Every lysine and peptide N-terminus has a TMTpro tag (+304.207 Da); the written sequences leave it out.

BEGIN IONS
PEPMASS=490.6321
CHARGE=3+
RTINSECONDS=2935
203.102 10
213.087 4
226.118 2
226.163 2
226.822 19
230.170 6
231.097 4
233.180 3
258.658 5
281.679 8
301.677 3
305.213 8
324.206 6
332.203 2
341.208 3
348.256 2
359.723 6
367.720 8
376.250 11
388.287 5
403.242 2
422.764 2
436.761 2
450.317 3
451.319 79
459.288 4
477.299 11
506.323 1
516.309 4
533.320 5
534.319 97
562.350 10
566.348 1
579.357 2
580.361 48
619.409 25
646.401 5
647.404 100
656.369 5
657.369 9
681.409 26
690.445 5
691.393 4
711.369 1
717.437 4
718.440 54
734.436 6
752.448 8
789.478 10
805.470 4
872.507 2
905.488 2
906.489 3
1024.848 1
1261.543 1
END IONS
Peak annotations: 203.10 is int(TE-CO), 213.09 is int(TE-H2O), 226.16 is y1^2, 231.10 is int(TE), 281.68 is y2-H2O^2, 305.21 is intact tag, 332.20 is y3-H2O^2, 341.21 is y3^2, 348.26 is a1, 367.72 is y4-H2O^2, 376.25 is b1, 403.24 is y5-H2O^2, 451.32 is y1, 459.29 is b2-H2O, 477.30 is b2, 506.32 is a3, 516.31 is b3-H2O, 534.32 is b3, 562.35 is y2-H2O, 580.36 is y2, 619.41 is a4, 647.40 is b4, 681.41 is y3, 690.45 is a5, 718.44 is b5, 734.44 is y4-H2O, 752.45 is y4, 789.48 is b6, 805.47 is y5-H2O, 872.51 is b7-H2O
Ranked matches:
* ATGLAATEK | 99%
Modified residues: only the fixed ones
Intensity explained: 84%
Bond coverage: 8 of 8
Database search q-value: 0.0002
Source protein: Phenylalanine--tRNA ligase beta subunit (pheT, Q6MMJ1)
Protein's organism: Bdellovibrio bacteriovorus
Observed mass: 1468.874 Da
Residues the ladder does not order: none

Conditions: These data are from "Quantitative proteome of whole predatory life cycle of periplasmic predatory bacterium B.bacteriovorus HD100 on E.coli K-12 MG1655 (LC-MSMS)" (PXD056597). Source species: Bdellovibrio bacteriovorus HD100. Sample conditions: strain: HD100 and K-12 MG1655; material: cell pellet; genotype: wild type; medium: Ca/HEPES buffer. Enzyme: trypsin. Mass spectrometer used: Orbitrap Fusion Lumos.